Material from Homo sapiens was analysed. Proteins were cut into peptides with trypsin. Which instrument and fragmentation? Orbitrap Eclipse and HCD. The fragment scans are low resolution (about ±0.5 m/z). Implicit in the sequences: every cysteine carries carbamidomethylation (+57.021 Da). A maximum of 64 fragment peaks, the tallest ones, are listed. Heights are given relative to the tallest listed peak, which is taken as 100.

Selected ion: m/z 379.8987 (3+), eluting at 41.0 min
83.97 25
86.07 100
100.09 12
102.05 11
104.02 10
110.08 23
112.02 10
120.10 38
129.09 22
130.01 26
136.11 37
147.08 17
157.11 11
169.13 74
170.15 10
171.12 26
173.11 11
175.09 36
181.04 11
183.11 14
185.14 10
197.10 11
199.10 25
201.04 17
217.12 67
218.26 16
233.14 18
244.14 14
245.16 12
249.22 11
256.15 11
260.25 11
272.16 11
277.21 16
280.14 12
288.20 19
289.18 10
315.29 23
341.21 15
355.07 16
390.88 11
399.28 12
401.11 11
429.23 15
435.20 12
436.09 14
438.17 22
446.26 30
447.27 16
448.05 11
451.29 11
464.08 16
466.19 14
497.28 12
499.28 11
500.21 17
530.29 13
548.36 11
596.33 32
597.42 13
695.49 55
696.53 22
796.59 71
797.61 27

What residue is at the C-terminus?
That is lysine (K).

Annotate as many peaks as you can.
* 147.08 = y1 +K
* 244.14 = y2 +P
* 341.21 = y3 +P
* 497.28 = y4 +R
* 596.33 = y5 +V
* 695.49 = y6 +V
* 796.59 = y7 +T
* 129.09 = y1-H2O
* 217.12 = a2
* 86.07 = immonium L/I
* 104.02 = immonium M
* 597.42 = y5 isotope
* 696.53 = y6 isotope

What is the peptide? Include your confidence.
IMPTVVRPPK [99%]

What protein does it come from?
Polyamine-transporting ATPase 13A3 (ATP13A3, Q9H7F0), residues 586 to 595.

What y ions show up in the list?
y1, y2, y3, y4, y5, y6 and y7.

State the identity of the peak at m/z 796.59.
That peak, m/z 796.59, is y7: the last 7 residues (TVVRPPK), charge 1+.